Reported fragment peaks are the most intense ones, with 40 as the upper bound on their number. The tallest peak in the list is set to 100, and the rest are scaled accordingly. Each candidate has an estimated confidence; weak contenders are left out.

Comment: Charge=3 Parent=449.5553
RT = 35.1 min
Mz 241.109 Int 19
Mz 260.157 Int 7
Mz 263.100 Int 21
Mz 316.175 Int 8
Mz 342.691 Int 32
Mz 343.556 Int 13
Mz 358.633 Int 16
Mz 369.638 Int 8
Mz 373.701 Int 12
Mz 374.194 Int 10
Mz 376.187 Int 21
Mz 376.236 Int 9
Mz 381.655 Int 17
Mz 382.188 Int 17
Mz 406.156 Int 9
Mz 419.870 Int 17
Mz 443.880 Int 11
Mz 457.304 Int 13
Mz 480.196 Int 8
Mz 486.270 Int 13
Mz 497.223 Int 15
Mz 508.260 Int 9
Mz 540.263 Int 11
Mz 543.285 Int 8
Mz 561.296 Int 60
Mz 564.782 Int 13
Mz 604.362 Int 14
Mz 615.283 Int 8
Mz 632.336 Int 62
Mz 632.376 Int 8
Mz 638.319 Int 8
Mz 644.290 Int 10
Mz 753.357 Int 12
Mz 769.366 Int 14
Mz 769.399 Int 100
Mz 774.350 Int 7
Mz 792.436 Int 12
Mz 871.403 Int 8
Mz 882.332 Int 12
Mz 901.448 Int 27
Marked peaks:
  561.296 y5
  632.336 y6
  769.399 y7
  564.782 y10++
  638.319 y11++
  486.270 y4-H2O
  543.285 y5-H2O
  443.880 p-NH3+++
  376.187 internal-FDL
  497.223 internal-DLMH
Suggested sequence: AFDLMHAGESIR
Confidence: fairly confident, 90%
Also possible: none in contention
Modified residues: none | Theoretical neutral mass: 1345.6449 Da | Mass error: -0.6 ppm | Intensity explained: 45% | Bond coverage: 5 of 11 | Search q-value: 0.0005 | Protein match: S-(hydroxymethyl)glutathione dehydrogenase (CCNA_02601, A0A0H3CCJ0) | Protein positions: 353-364 | Species: Caulobacter vibrioides | Observed mass: 1345.644 Da

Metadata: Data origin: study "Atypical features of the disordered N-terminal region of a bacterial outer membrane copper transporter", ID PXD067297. Species sampled: Caulobacter vibrioides NA1000. Experimental condition: strain: NA1000; medium: PYE. The digesting enzyme was trypsin. Source instrument: timsTOF Pro.